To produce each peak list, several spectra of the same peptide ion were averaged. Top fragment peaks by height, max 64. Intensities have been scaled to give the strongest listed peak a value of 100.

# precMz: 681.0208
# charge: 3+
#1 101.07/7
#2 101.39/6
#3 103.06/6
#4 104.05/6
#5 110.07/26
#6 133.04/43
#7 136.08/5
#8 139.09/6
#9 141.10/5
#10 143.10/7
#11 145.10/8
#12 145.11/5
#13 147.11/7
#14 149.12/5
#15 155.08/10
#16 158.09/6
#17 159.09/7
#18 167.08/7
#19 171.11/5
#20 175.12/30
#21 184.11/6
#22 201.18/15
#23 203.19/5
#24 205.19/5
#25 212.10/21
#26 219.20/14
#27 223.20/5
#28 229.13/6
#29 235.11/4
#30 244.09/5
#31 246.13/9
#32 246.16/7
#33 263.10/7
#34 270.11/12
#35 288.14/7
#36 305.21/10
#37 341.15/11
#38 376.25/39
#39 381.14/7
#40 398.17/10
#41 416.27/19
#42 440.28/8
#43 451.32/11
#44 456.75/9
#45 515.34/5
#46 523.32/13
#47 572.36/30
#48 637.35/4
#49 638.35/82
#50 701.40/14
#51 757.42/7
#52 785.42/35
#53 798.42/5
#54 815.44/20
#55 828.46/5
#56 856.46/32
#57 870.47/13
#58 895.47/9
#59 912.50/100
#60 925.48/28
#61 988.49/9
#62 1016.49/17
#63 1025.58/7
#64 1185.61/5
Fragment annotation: C(cam) immonium 133.04, y1-NH3 158.09, internal-GL 171.11, y1 175.12, internal-PN-CO 184.11, internal-PN 212.10, y2-NH3 229.13, internal-FD-CO 235.11, internal-NE 244.09, y2 246.16, internal-FD 263.10, intact tag 305.21, internal-PNE 341.15, b1 376.25, internal-PNEG 398.17, y4 416.27, y9^2 456.75, y5 515.34, b2 523.32, y6 572.36, b3 638.35, y7 701.40, a4 757.42, b4 785.42, y8-NH3 798.42, y8 815.44, a5 828.46, b5 856.46, y9-NH3 895.47, y9 912.50, a6 988.49, b6 1016.49, y10 1025.58, y11 1185.61
Candidates, best first: {"[iTRAQ8plex]-AFDFAC[Carbamidomethyl]LPNEGVGLAR": "99%"}
PTMs: an iTRAQ 8-plex tag on the N-terminus and carbamidomethylation on C6; Formula: C84[13C]7H141N24[15N]O26S; Backbone bonds with an ion: 14 of 15; From protein: Phosphoenolpyruvate synthase (ppsA, P23538); Location: 496-511; Protein's organism: Escherichia coli

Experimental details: Material from Escherichia coli was analysed. Peptide fragmentation: HCD.